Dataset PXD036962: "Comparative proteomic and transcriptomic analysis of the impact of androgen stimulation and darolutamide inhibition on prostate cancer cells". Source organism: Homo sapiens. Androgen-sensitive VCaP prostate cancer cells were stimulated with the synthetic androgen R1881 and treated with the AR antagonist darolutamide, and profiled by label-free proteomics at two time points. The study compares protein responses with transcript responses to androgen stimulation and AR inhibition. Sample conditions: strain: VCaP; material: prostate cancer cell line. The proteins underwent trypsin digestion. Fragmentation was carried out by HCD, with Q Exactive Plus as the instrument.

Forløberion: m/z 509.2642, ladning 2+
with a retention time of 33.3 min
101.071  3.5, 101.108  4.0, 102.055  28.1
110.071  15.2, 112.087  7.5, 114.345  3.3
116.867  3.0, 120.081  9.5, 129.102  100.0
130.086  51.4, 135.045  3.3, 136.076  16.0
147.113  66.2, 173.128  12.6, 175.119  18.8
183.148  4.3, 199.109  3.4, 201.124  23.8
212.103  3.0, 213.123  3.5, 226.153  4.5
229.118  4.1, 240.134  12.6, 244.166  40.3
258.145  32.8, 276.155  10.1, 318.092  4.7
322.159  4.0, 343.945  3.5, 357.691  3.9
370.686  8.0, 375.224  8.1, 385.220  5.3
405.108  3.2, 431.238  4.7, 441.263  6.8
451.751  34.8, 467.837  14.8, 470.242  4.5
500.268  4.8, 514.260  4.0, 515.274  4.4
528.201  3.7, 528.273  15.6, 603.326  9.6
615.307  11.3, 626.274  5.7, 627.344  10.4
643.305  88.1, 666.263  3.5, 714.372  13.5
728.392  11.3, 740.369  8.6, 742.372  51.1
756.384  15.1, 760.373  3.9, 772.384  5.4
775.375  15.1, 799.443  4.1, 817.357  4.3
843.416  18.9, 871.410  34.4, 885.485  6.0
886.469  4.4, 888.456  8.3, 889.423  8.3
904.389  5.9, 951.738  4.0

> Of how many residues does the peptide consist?
Length: 8 residues.

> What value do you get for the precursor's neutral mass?
1016.514 Da = 2 × (m/z − 1.00728).

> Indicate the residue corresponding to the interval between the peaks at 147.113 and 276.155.
With a residue mass of 129.043, glutamate (E) matches the gap of 129.042.

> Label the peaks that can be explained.
y1 +K = 147.113, y2 +E = 276.155, y3 +V = 375.224, y7^2+ = 451.751, b2 +DL = 229.118, b3 +R = 385.220, b4 +E = 514.260, b5 +E = 643.305, b5^2+ = 322.159, b6 +V = 742.372, b7 +E = 871.410, y1-H2O = 129.102, y1-NH3 = 130.086, y2-H2O = 258.145, y6-NH3 = 772.384, b5-NH3 = 626.274, a2 = 201.124, a5 = 615.307, a7 = 843.416, immonium K = 101.108, immonium E = 102.055, immonium R-NH3 = 112.087

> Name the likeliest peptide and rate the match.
{"DLREEVEK": "99%"}

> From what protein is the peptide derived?
Kinesin-like protein KIF13B (KIF13B, Q9NQT8), residues 370 to 377.

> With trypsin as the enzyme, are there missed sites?
1 missed: after R3.

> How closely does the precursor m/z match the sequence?
The m/z calculates to 509.2642, so the error is 0.0 ppm.

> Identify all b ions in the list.
b2, b3, b4, b5, b6 and b7.